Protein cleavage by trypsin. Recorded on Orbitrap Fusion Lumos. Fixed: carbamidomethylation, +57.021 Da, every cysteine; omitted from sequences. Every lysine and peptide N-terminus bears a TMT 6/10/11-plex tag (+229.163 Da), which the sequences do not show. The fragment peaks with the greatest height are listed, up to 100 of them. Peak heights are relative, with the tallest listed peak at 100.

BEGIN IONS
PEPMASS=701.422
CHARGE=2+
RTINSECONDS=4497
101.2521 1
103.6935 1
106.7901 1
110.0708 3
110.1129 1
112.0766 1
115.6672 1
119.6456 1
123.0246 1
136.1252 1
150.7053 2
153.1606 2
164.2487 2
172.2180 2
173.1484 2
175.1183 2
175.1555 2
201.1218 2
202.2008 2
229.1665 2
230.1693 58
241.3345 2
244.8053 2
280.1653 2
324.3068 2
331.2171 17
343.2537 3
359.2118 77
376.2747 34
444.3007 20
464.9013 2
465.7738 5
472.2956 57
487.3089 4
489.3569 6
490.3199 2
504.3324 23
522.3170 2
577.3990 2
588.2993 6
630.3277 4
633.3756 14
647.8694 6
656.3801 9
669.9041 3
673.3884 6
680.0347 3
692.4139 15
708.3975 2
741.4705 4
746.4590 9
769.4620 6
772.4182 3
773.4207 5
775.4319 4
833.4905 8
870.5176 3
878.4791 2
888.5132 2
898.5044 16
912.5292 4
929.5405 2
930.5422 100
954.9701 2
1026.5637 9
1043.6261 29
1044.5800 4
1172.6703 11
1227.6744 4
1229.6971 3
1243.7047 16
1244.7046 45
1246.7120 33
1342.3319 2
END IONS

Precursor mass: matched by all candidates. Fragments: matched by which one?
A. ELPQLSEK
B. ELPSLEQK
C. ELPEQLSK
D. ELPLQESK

B: ELPSLEQK.

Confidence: 99%
Annotated peaks: 201.1218: int(SL), 230.1693: whole tag, 331.2171: a1, 359.2118: b1, 376.2747: y1, 444.3007: a2, 465.7738: y6++, 472.2956: b2, 487.3089: y2-NH3, 504.3324: y2, 522.3170: y7++, 633.3756: y3, 656.3801: b4, 692.4139: precursor-H2O++, 741.4705: a5, 746.4590: y4, 769.4620: b5, 833.4905: y5, 898.5044: b6, 912.5292: y6-H2O, 930.5422: y6, 1026.5637: b7, 1043.6261: y7